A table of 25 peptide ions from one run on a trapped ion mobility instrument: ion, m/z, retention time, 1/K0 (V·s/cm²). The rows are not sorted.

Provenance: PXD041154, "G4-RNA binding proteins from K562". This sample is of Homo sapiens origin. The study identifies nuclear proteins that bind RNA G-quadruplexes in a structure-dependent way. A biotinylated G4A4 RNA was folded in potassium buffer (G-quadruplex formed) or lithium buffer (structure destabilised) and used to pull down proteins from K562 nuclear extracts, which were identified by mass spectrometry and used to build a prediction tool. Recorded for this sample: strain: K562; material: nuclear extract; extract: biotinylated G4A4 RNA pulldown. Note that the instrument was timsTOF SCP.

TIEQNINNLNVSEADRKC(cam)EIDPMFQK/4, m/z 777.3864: 27.6 min, 1/K0 0.964
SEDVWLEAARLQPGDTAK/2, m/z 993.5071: 29.7 min, 1/K0 1.165
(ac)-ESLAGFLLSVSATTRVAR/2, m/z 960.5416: 34.4 min, 1/K0 1.171
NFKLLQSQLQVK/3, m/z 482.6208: 25.4 min, 1/K0 0.752
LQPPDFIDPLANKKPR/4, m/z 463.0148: 26.9 min, 1/K0 0.765
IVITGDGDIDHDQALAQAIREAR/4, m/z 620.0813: 28.9 min, 1/K0 0.881
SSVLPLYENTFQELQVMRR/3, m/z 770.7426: 38.9 min, 1/K0 0.958
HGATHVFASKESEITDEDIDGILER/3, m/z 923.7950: 26.8 min, 1/K0 0.984
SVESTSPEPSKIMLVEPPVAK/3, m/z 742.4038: 25.5 min, 1/K0 0.979
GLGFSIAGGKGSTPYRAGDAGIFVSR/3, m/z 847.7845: 28.6 min, 1/K0 1.029
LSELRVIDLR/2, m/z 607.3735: 25.8 min, 1/K0 0.945
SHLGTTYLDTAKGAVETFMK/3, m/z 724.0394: 34.0 min, 1/K0 0.965
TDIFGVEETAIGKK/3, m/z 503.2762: 27.2 min, 1/K0 0.794
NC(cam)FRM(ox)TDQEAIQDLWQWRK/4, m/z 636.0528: 31.9 min, 1/K0 0.858
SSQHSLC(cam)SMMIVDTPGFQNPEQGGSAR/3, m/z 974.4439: 29.6 min, 1/K0 0.992
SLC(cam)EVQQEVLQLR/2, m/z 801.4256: 33.0 min, 1/K0 1.047
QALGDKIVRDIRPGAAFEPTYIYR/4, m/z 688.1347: 28.8 min, 1/K0 0.978
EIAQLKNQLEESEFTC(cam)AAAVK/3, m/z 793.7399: 28.1 min, 1/K0 1.021
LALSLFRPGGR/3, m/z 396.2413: 27.6 min, 1/K0 0.739
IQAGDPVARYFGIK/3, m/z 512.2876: 30.3 min, 1/K0 0.847
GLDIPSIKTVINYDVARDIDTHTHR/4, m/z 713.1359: 33.1 min, 1/K0 0.910
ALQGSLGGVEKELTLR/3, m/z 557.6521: 29.6 min, 1/K0 0.821
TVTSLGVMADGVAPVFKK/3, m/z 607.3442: 30.2 min, 1/K0 0.893
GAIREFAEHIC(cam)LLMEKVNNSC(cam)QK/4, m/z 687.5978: 39.1 min, 1/K0 0.899
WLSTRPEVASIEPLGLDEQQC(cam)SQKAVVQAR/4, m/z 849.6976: 28.6 min, 1/K0 1.065